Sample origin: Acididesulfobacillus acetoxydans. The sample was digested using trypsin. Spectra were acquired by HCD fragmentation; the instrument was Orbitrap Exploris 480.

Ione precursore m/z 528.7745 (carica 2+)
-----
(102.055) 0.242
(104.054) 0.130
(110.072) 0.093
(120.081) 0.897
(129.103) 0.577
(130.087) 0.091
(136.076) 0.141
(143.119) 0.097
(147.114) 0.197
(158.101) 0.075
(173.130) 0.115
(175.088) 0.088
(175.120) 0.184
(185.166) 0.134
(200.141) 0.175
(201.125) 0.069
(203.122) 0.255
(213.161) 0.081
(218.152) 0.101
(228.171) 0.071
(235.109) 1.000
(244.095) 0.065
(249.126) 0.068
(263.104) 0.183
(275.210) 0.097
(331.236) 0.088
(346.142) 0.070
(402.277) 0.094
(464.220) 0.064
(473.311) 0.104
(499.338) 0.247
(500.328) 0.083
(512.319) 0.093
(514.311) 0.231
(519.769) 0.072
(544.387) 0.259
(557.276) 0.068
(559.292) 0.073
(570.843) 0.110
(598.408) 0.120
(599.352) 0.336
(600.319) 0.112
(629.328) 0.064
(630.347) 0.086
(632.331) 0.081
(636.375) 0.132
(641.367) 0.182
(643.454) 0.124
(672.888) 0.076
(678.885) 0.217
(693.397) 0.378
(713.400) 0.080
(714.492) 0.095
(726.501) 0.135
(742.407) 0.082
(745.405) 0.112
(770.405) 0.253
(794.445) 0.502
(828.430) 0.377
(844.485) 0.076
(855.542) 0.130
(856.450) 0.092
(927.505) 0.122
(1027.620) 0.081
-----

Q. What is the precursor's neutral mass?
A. It is 1055.534 Da, since (m/z − 1.00728) × 2 gives that value.

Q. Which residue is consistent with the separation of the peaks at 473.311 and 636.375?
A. Between the peaks lies a gap of 163.064, matching tyrosine (Y), for which the residue mass is 163.063.

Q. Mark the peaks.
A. y1+ +K at 147.114, y2+ +A at 218.152, y3+ +L at 331.236, y4+ +A at 402.277, y5+ +A at 473.311, y6+ +Y at 636.375, y7+ +G at 693.397, y8+ +T at 794.445, b2+ +DF at 263.104, y1-H2O+ at 129.103, y1-NH3+ at 130.087, y2-H2O+ at 200.141, y2-NH3+ at 201.125, b3-H2O+ at 346.142, a2+ at 235.109, precursor-H2O++ at 519.769, immonium F at 120.081, immonium Y at 136.076

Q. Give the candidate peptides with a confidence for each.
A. DFTGYAALAK
Certainty: high
Likely also present: LRLEEEFGGEVEKVPVKR (4+), giving y1+ at 175.120, y4+ at 499.338, b4+ at 512.319, y5+ at 598.408, b5+ at 641.367, y6+ at 726.501, b6+ at 770.405, y7+ at 855.542